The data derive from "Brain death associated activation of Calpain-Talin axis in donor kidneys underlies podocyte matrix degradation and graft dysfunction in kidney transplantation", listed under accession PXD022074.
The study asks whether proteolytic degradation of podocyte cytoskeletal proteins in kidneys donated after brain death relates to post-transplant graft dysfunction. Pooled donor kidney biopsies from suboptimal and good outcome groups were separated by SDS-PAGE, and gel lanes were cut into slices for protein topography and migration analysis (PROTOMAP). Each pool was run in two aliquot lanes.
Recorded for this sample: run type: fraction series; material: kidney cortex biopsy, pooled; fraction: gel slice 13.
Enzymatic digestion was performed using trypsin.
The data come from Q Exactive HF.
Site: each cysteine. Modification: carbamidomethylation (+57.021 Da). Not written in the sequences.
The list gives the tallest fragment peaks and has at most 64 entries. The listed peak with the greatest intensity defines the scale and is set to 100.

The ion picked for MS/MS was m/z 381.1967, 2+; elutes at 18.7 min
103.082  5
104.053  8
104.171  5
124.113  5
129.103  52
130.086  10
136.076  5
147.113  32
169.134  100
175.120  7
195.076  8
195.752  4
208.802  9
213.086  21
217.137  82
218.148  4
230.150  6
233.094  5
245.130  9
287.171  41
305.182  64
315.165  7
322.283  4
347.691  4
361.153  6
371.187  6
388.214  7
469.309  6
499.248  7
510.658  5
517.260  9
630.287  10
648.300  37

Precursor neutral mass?
(m/z − 1.00728) × 2 = 760.379 Da.

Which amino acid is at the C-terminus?
K, that is, lysine.

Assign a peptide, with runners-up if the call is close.
IMPDSAK (confident)

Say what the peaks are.
immonium M 104.053, y1-H2O 129.103, y1-NH3 130.086, y1 147.113, int PD 213.086, a2 217.137, y2 218.148, b2 245.130, y3-H2O 287.171, y3 305.182, y5-H2O 499.248, y5 517.260, y6-H2O 630.287, y6 648.300